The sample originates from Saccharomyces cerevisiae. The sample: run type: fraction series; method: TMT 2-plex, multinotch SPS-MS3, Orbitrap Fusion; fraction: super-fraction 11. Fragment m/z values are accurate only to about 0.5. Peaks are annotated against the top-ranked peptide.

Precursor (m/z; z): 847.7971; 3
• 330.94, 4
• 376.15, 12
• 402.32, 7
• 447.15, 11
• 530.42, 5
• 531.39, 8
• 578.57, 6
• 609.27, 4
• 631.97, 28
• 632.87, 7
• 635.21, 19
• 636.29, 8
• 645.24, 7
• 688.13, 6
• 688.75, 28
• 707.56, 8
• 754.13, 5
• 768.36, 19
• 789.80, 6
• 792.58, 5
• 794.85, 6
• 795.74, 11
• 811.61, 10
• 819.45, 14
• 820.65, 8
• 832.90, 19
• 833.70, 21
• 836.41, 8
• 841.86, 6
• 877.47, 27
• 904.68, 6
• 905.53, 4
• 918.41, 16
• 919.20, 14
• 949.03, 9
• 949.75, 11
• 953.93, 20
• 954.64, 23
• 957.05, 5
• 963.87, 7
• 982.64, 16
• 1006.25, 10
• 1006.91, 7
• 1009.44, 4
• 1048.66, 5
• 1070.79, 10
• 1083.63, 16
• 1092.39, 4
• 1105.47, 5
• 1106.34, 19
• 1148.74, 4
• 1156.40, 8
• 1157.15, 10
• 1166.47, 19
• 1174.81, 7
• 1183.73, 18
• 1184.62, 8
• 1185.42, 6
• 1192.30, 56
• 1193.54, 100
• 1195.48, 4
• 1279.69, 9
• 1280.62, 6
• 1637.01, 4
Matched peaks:
m/z 376.15: y1 +K(tmt)
m/z 447.15: y2 +A
m/z 635.21: y4 +GM
m/z 1166.47: y9
m/z 949.03: y13++
m/z 1070.79: y15++ +EN
m/z 1106.34: y16++ +A
m/z 645.24: b4
m/z 631.97: b7++ +FLK(tmt)
m/z 688.75: b8++ +L
m/z 768.36: b9++ +C(cam)
m/z 832.90: b10++ +E
m/z 918.41: b12++ +GN
m/z 953.93: b13++ +A
m/z 982.64: b14++ +G
m/z 1083.63: b16++ +MA
m/z 877.47: y7 or a6
m/z 1006.25: y14++ or y8
m/z 841.86: precursor-H2O+++
m/z 636.29: y4 isotope
Putative peptide: (tmt)-TAENFLK(tmt)LC(cam)EGNAGMAK(tmt), confident, 99%
Formula: C102[13C]12H188N25[15N]3O32S2; Bonds covered: 12 of 16; Source protein: Peptidyl-prolyl cis-trans isomerase CPR6 (CPR6, P53691); Protein positions: 32-48